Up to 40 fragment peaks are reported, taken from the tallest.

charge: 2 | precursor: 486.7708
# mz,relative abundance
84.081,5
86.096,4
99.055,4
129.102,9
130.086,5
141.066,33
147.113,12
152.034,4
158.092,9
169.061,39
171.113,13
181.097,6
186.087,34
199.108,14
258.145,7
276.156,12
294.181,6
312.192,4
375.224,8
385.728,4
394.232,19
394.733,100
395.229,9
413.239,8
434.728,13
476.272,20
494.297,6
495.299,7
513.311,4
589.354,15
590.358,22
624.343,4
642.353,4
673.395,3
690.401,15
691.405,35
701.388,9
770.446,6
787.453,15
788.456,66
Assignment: ANPTITVEK (99%)
Mods: none
Formula: C42H73N11O15
Monoisotopic mass: 971.5288 Da
Precursor mass error: -1.8 ppm
Backbone bonds with an ion: 7 of 8
From protein: ATP synthase subunit delta, chloroplastic (ATPD, Q9SSS9)
Protein positions: 93-101
Precursor neutral mass: 971.527 Da
Peptide ends: one end was not made by the enzyme
Order not shown by the fragments: A1-N2
Fragment assignments: 147.113 [y1], 276.156 [y2], 375.224 [y3], 476.272 [y4], 589.354 [y5], 690.401 [y6], 787.453 [y7], 394.232 [y7++], 186.087 [b2], 129.102 [y1-H2O], 130.086 [y1-NH3], 258.145 [y2-H2O], 169.061 [b2-NH3], 158.092 [a2], 294.181 [int. PTI-H2O], 312.192 [int. PTI], 413.239 [int. PTIT], 84.081 [K-NH3 immonium], 86.096 [L/I immonium]

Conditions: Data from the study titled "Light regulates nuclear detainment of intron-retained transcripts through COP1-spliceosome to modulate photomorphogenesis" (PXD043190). The sample was prepared from Arabidopsis thaliana. Recorded for this sample: genotype: DCS2 overexpression (YFP tag); treatment: immunoprecipitation bait DCS2 (YFP tag). Digestion enzyme: trypsin. The spectra come from Orbitrap Fusion, and fragmentation was by HCD.